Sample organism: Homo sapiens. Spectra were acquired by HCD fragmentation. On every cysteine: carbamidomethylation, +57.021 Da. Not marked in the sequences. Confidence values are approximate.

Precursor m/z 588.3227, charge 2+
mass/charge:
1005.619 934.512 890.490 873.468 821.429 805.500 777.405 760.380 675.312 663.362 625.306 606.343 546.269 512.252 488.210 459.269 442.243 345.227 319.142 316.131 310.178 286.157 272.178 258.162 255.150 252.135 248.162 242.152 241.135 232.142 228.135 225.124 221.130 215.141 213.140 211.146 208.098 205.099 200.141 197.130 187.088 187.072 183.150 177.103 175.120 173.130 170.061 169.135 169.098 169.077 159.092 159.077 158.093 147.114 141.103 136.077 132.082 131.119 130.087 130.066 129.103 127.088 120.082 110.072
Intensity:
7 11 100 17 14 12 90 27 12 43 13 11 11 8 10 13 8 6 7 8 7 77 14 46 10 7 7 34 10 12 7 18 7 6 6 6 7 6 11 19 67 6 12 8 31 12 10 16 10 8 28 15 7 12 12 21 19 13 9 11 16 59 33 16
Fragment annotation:
175.120 → y(1)
232.142 → y(2)
345.227 → y(3)
459.269 → y(4)
606.343 → y(5)
663.362 → y(6)
777.405 → y(7)
890.490 → y(8)
286.157 → b(2)
158.093 → y(1)-17
442.243 → y(4)-17
760.380 → y(7)-17
873.468 → y(8)-17
258.162 → a(2)
177.103 → GF-28 internal
200.141 → IN-28 internal
205.099 → GF internal
228.135 → IN internal
319.142 → NGF internal
120.082 → imm(F)
159.092 → imm(W)
Candidates, best first:
1. VWINGFNLGR (0.99)
Modifications: none
Formula: C55H82N16O13
Mass error: +5.2 ppm
Cleavages seen: 8 of 9
Precursor neutral mass: 1174.631 Da
Stretches of unproven order: V1-W2